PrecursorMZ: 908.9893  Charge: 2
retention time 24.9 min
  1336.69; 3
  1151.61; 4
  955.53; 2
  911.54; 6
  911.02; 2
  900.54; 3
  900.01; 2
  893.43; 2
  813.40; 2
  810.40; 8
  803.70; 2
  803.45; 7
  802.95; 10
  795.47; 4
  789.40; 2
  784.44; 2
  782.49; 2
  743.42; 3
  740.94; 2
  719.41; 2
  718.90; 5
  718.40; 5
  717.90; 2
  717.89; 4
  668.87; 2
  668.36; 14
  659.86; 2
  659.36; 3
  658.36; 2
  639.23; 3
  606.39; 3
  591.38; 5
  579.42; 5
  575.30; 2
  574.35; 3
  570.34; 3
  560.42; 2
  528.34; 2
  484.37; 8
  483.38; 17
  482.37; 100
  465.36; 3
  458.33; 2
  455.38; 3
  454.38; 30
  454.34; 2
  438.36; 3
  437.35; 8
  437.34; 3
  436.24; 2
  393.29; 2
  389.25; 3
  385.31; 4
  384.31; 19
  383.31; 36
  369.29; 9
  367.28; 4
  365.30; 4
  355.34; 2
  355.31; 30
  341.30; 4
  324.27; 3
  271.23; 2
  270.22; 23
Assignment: LVGLVPSDILC[Carbamidomethyl]TISSDK (prob. 99%)
Mods: carbamidomethylation on C11
Elemental formula: C79H137N19O27S
Calculated mass: 1815.9652 Da
Error: -0.6 ppm
Backbone bonds with an ion: 8 of 16
Source protein: Vacuolar protein sorting-associated protein 38 (VPS38, Q05919)
Residues: 87-103
Assignments:
482.37  b5
383.31  b4
355.31  a4
454.38  a5
270.22  b3
483.38  b5 M+1
668.36  y12²⁺
802.95  y15²⁺
810.40  y7
579.42  b6
365.30  b4-H2O
1151.61  y10
717.89  y13²⁺
465.36  b5-NH3
436.24  y4
900.01  parent-H2O²⁺

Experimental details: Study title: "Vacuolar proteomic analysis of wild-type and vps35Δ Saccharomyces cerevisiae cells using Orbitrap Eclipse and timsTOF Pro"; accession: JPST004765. The biological source of the sample is Saccharomyces cerevisiae. The enzyme used for digestion was trypsin. Expect fragment mass errors of up to 0.5 m/z.